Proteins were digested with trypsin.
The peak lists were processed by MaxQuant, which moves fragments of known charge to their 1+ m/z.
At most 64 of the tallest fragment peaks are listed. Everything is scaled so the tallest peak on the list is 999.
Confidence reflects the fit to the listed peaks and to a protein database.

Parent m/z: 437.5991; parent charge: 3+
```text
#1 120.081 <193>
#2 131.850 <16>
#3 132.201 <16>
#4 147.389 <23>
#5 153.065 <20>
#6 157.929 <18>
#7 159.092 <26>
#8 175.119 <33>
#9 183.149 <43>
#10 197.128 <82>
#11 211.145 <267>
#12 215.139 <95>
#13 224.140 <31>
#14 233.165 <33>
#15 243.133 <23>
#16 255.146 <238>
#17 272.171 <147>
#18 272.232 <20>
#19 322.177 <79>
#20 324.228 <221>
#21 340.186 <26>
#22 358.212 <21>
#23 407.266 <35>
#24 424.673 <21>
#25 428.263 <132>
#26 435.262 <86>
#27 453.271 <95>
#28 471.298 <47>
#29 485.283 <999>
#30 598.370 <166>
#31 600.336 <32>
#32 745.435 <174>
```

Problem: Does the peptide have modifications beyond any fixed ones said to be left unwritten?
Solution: None.

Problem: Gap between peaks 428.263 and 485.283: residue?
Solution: Here the gap is 57.020, a match for glycine (G) with its residue mass of 57.021.

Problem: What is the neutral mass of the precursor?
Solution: The value is 1309.775 Da, the product of (m/z − 1.00728) and 3.

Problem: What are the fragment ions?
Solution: 175.12 = y1 +R; 272.17 = y2 +P; 428.26 = y4 +GV; 485.28 = y5 +G; 598.37 = y6 +I; 745.44 = y7 +F; 243.13 = b2 +EL; 340.19 = b3 +P; 453.27 = b4 +L; 255.15 = y2-NH3; 322.18 = b3-H2O; 435.26 = b4-H2O; 215.14 = a2; 183.15 = internal-LP-CO; 197.13 = internal-VP; 211.15 = internal-LP; 324.23 = internal-LPL; 471.30 = internal-PLIF; 120.08 = F immonium

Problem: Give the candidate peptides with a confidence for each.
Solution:
#1 ELPLIFIGGVPR, probability 99%

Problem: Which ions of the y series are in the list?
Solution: y1, y2, y4, y5, y6 and y7.

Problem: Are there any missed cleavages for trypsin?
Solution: Missed cleavages: none.